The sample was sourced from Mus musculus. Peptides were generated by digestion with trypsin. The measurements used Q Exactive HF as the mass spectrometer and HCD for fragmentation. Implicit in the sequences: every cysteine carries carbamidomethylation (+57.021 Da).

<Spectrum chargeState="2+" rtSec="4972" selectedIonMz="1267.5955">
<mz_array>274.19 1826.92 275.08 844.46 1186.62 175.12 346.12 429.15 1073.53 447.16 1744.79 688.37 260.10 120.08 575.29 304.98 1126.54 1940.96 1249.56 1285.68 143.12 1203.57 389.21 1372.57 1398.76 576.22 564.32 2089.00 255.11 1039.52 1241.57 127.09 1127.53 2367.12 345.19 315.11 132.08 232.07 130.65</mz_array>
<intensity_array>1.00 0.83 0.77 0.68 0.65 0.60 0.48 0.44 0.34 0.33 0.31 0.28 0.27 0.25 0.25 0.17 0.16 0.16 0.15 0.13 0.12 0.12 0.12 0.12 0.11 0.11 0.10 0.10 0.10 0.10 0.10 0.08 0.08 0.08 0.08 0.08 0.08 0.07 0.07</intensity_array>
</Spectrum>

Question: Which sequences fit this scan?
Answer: {"NCATFNPTDDLVLNDGVLWDVR": "99%"}

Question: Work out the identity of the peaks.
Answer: y1 +R = 175.12, y2 +V = 274.19, y3 +D = 389.21, y4 +W = 575.29, y5 +L = 688.37, y7 +GV = 844.46, y9 +ND = 1073.53, y10 +L = 1186.62, y11 +V = 1285.68, y12 +L = 1398.76, y16 = 1826.92, y17 +N = 1940.96, b2 +NC = 275.08, b3 +A = 346.12, b4 +T = 447.16, b4-18 = 429.15, b5-18 = 576.22, internal CA = 232.07, Imm-F = 120.08

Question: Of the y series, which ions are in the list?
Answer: y1, y2, y3, y4, y5, y7, y9, y10, y11, y12, y16 and y17.

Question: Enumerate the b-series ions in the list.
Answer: b2, b3 and b4.